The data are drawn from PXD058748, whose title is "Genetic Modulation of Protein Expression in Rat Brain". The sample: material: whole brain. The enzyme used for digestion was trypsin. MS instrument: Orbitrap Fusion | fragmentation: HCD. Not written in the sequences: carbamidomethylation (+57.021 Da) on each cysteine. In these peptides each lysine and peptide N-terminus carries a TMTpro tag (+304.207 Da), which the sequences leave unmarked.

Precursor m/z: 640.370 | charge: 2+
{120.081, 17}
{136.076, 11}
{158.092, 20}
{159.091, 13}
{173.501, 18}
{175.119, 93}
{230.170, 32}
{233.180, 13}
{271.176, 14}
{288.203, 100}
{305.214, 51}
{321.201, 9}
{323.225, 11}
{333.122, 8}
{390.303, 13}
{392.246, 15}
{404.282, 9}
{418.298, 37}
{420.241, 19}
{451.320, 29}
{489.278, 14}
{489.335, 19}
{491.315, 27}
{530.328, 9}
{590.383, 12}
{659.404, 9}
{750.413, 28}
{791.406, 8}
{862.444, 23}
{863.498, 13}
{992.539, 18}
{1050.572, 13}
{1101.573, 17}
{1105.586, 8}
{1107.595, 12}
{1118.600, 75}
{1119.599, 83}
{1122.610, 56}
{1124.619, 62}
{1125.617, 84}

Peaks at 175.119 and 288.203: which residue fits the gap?
Between the peaks lies a gap of 113.084, matching leucine or isoleucine (L/I), for which the residue mass is 113.084.

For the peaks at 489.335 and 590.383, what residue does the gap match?
With a residue mass of 101.048, threonine (T) matches the gap of 101.048.

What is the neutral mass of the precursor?
1278.725 Da, from (m/z − 1.00728) × 2.

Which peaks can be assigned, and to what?
158.092 → y(1)-NH3
175.119 → y(1)
271.176 → y(2)-NH3
288.203 → y(2)
305.214 → cleaved tag
333.122 → internal-ATC
390.303 → a(1)
418.298 → b(1)
489.335 → b(2)
530.328 → y(4)
590.383 → b(3)
750.413 → b(4)
791.406 → y(6)
862.444 → y(7)
863.498 → b(5)
992.539 → b(6)

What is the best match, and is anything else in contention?
IATCLELR
Confidence: 99%
Next best: -

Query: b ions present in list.
b1, b2, b3, b4, b5 and b6.

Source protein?
Axin interactor, dorsalization-associated protein (Aida, B1WBV1), residues 66 to 73 (shared; other genes: 1).

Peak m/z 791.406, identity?
The ion at m/z 791.406 is y(6), corresponding to the last 6 residues (TCLELR), charge 1+.